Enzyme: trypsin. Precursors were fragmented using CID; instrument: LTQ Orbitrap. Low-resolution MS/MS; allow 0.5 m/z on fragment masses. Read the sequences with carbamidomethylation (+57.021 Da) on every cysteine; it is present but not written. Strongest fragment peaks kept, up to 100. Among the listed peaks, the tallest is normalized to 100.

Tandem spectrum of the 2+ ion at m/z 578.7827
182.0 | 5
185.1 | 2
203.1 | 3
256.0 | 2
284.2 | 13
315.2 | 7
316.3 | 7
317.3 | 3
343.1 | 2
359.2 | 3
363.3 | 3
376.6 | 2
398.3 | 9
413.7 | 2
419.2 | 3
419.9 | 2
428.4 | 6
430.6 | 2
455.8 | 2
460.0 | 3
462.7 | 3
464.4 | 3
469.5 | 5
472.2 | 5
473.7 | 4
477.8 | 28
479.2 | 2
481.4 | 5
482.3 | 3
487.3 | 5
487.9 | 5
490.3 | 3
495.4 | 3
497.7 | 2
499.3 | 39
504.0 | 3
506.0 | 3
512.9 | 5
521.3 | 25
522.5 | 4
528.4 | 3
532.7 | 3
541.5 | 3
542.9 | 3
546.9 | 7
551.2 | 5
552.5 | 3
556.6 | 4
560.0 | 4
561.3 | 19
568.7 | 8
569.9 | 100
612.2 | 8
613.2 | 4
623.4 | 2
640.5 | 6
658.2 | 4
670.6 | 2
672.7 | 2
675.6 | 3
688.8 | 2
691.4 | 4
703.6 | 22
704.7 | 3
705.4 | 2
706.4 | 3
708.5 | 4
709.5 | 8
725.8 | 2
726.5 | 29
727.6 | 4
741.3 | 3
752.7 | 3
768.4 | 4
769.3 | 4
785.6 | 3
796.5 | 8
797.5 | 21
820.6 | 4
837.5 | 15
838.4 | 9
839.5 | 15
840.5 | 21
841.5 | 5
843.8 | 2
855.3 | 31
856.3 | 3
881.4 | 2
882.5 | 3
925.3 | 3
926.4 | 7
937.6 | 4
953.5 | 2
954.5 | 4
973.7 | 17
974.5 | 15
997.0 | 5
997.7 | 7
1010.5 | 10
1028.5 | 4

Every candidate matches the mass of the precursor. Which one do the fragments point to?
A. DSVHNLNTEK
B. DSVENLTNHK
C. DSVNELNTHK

Best fit: B

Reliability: very strong, 99%
Peak annotations: prec-18(2+) = 569.9; y4 = 499.3; y7 = 855.3; y6 = 726.5; y8(2+) = 477.8; y9(2+) = 521.3; y7-18 = 837.5; y2 = 284.2; b9 = 1010.5; y3 = 398.3; y7-18 M+1 = 838.4; y6 M+1 = 727.6; y8 = 954.5; b2 = 203.1; y7 M+1 = 856.3; b2-18 = 185.1